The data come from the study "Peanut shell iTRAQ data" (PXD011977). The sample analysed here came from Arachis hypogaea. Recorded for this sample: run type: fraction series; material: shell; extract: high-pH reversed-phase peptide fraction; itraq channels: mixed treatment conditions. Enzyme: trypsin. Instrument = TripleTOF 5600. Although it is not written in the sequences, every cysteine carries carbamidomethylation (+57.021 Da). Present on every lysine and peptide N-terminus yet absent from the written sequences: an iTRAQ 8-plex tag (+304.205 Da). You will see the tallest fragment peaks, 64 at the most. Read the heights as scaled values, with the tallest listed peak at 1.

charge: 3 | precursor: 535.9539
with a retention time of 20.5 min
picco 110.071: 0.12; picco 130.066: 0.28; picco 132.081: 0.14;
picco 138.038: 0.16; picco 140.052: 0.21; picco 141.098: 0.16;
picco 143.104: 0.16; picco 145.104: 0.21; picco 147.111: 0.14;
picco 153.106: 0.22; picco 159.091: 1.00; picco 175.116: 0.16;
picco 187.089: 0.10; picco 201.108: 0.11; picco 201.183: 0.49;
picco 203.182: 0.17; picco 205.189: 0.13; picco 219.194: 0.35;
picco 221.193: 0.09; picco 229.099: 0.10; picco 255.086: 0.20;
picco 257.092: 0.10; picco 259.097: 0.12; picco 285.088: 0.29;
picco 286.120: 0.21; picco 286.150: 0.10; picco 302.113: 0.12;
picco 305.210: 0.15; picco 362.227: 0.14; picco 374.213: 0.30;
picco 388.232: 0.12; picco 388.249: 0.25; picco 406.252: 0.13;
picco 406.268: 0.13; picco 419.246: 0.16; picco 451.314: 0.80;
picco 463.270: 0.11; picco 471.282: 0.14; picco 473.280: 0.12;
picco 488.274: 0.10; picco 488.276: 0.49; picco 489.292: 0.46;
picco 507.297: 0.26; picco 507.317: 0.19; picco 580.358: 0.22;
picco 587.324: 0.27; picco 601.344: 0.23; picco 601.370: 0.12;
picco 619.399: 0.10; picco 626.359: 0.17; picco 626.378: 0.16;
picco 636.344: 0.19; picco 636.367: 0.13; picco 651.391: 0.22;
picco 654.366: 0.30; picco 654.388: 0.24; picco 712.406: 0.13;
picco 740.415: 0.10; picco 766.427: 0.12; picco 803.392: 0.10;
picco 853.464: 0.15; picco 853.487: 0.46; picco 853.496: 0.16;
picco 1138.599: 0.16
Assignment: TTFWDAEK - very high
Calculated monoisotopic mass: 1604.8660 Da; Error: -16.2 ppm; Matched intensity: 29%; Bonds covered: 7 of 7; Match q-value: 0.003; From protein: Copper transport protein (Ahy_A09g042585, A0A444XRZ2); Residues: 64-71; Organism: Arachis hypogaea; Measured neutral mass: 1604.840 Da
Annotation: [(159.091, "imm(W)"), (305.210, "whole tag"), (406.268, "b1"), (451.314, "y1"), (489.292, "b2-H2O"), (507.317, "b2"), (580.358, "y2"), (626.378, "a3"), (636.367, "b3-H2O"), (651.391, "y3"), (654.366, "b3"), (766.427, "y4")]